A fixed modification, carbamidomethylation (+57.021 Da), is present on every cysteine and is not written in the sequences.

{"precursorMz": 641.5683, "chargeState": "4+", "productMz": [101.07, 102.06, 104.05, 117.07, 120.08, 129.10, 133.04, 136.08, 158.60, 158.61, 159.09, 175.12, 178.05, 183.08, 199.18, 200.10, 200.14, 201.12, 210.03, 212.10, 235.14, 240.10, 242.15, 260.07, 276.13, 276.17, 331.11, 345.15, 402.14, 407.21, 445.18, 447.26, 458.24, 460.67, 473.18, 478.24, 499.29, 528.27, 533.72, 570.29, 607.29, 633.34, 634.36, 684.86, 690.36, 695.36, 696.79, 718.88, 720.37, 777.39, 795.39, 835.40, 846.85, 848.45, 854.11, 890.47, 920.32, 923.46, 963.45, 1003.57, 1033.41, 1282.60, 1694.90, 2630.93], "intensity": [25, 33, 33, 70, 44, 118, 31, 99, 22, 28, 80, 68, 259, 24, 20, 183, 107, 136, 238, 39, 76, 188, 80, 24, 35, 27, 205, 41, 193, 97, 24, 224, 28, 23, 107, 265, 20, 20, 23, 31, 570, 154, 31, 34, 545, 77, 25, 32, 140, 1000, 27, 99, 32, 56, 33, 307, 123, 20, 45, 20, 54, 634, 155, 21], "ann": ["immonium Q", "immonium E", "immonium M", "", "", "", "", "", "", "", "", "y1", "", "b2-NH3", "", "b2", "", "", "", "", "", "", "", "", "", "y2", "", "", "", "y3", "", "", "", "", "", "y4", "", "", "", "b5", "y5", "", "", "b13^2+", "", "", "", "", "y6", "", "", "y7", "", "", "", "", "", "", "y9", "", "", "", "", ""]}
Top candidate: AQLQEIAQTKAADMTGADIEAMTR
Certainty: 90%
Formula: C105H179N31O39S2
Precursor mass error: +0.9 ppm
Matched intensity: 22%
Protein's organism: Escherichia coli
Residues the ladder does not order: A1-Q2, L3-E5, I6-D13, M14-T15, G16-A17

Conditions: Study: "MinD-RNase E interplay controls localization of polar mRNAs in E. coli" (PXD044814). This sample is of Escherichia coli origin. Sample details: strain: chi1488 (minicell-producing); material: minicells (cell poles); extract: anti-GFP pull-down of MS2-GFP-bound RNA, on-bead tryptic digest. enzyme=trypsin. Data were collected on Q Exactive Plus. Charge deconvolution was applied to those fragments whose charge was readable.